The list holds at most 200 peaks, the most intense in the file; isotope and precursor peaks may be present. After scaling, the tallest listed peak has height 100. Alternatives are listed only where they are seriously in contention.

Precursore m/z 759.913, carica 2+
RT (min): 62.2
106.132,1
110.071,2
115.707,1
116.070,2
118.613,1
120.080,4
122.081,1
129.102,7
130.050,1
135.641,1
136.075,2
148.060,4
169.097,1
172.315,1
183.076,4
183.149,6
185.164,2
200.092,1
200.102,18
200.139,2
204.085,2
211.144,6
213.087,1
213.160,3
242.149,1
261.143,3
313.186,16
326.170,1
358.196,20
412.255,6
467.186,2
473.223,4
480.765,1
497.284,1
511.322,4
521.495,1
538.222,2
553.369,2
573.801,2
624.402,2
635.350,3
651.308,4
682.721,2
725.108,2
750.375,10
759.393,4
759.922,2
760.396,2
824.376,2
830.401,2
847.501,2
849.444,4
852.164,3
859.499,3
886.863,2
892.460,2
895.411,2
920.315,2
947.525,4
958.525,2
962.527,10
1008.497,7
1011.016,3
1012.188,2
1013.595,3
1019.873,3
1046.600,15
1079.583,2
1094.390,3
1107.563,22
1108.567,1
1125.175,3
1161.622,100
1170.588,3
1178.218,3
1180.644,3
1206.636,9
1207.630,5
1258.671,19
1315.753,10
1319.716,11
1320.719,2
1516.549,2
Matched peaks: 148.060 = y(1) +E, 261.143 = y(2) +I, 358.196 = y(3) +P, 473.223 = y(4) +D, 824.376 = y(7) +HDV, 895.411 = y(8) +A, 1008.497 = y(9) +I, 1107.563 = y(10) +V, 1206.636 = y(11) +V, 1319.716 = y(12) +L, 200.102 = b(2) +AQ, 313.186 = b(3) +L, 412.255 = b(4) +V, 511.322 = b(5) +V, 624.402 = b(6) +I, 947.525 = b(9) +AHD, 1046.600 = b(10) +V, 1161.622 = b(11) +D, 1258.671 = b(12) +P, 130.050 = y(1)-H2O, 183.076 = b(2)-NH3, 183.149 = internal-PI-CO, 185.164 = internal-LV-CO, 211.144 = internal-PI, 213.087 = internal-DP, 213.160 = internal-LV, 242.149 = internal-QL, 326.170 = internal-DPI, 467.186 = internal-HDVD, 110.071 = H immonium, 1108.567 = y(10) iso1, 1207.630 = y(11) iso1, 1320.719 = y(12) iso1
Ranked matches:
  AQLVVIAHDVDPIE, probability 99%
Modified residues: none; Molecular formula: C68H111N17O22; Theoretical neutral mass: 1517.8090 Da; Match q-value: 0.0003; Protein: Large ribosomal subunit protein eL8 (RPL7A, Q2TBQ5); Neutral mass: 1517.811 Da

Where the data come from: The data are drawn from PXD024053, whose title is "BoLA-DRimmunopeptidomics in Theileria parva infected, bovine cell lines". organism=Bos taurus. The workflow contained no protease digestion step.